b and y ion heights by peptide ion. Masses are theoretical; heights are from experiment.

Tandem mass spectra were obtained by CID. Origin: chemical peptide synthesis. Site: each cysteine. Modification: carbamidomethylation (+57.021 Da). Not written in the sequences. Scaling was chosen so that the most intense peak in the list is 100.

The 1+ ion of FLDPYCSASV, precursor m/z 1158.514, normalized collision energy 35
376.1867 1 b3
523.2181 6 y5
636.3028 7 b5
686.2814 2 y6
783.3342 63 y7
796.3334 26 b6
883.3655 25 b7
898.3611 23 y8
954.4026 100 b8
1011.4452 1 y9
1041.4346 72 b9

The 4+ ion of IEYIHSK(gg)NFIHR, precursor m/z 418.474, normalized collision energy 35
175.1190 1 y1
243.1339 8 b2
312.1779 7 y2
384.8722 6 y8^3
422.5669 3 y9^3
425.2619 3 y3
476.9214 100 y10^3
508.2752 17 y7^2
519.9355 31 y11^3
572.3303 1 y4
576.8047 14 y8^2
623.8144 1 b9^2
633.3467 2 y9^2
686.3733 1 y5

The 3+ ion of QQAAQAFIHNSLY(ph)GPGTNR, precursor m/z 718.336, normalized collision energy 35
257.1244 3 b2
272.6455 5 y5^2
289.1619 3 y2
301.1562 5 y6^2
328.1616 3 b3
390.2096 5 y3
399.1987 3 b4
422.6711 5 y7^2
447.2310 7 y4
479.2131 18 y8^2
498.2565 3 b9^2
522.7291 5 y9^2
527.2573 3 b5
544.2838 56 y5
555.2780 4 b10^2
579.7506 5 y10^2
598.2944 7 b6
601.3052 67 y6
648.2800 52 y11^2
655.3360 11 b12^2
704.8221 32 y12^2
745.3628 2 b7
776.8508 6 b13^2
778.3563 55 y13^2
805.3616 19 b14^2
813.8749 100 y14^2
844.3349 62 y7
853.8879 2 b15^2
858.4468 7 b8
877.9041 10 y15^2
882.3987 2 b16^2
913.4227 49 y16^2
932.9225 2 b17^2
948.9413 77 y17^2
957.4189 19 y8
989.9440 2 b18^2
995.5057 3 b9
1012.9705 3 y18^2
1044.4510 13 y9
1158.4939 10 y10
1295.5529 1 y11

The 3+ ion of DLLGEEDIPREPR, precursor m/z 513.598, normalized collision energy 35
201.1108 16 y3^2
229.1183 16 b2
272.1717 4 y2
327.6877 2 y5^2
342.2024 12 b3
384.2298 4 y6^2
399.2238 2 b4
506.2645 5 y8^2
570.7858 6 y9^2
599.2966 94 y10^2
634.3119 2 b11^2
654.3682 2 y5
655.8386 100 y11^2
657.3090 13 b6

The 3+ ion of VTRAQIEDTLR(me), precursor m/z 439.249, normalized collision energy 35
189.1346 9 y1
201.1234 6 b2
202.1368 2 y3^2
214.6344 1 b4^2
259.6503 2 y4^2
278.6637 13 b5^2
302.2187 9 y2
324.1716 5 y5^2
335.2057 19 b6^2
357.2245 4 b3
380.7136 15 y6^2
399.7271 45 b7^2
403.2664 17 y3
444.7429 1 y7^2
457.2405 13 b8^2
480.2614 2 y8^2
507.7644 6 b9^2
518.2933 100 y4
556.3202 29 b5
558.3120 36 y9^2
564.3064 2 b10^2
608.8359 29 y10^2
647.3359 38 y5
669.4042 19 b6
760.4199 6 y6
798.4468 2 b7

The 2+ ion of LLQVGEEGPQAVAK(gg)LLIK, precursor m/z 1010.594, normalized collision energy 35
355.2340 13 b3
373.2809 9 y3
454.3024 6 b4
486.3650 13 y4
511.3239 4 b5
597.8821 4 y10^2
626.3928 3 y11^2
640.3665 11 b6
690.9141 2 y12^2
728.5029 18 y5
755.4354 2 y13^2
767.9149 5 b14^2
769.4091 19 b7
783.9461 11 y14^2
799.5400 41 y6
824.4568 10 b15^2
826.4305 13 b8
833.4803 45 y15^2
880.9989 10 b16^2
897.5096 19 y16^2
898.6084 26 y7
923.4833 3 b9
937.5410 8 b17^2
954.0516 24 y17^2
969.6455 21 y8
1051.5419 4 b10
1097.7041 2 y9
1122.5790 13 b11
1194.7568 61 y10
1221.6473 19 b12
1251.7783 100 y11
1292.6844 8 b13
1380.8209 41 y12
1509.8635 14 y13
1534.8224 8 b14
1566.8850 54 y14
1647.9065 10 b15
1665.9534 14 y15
1760.9905 9 b16
1874.0746 2 b17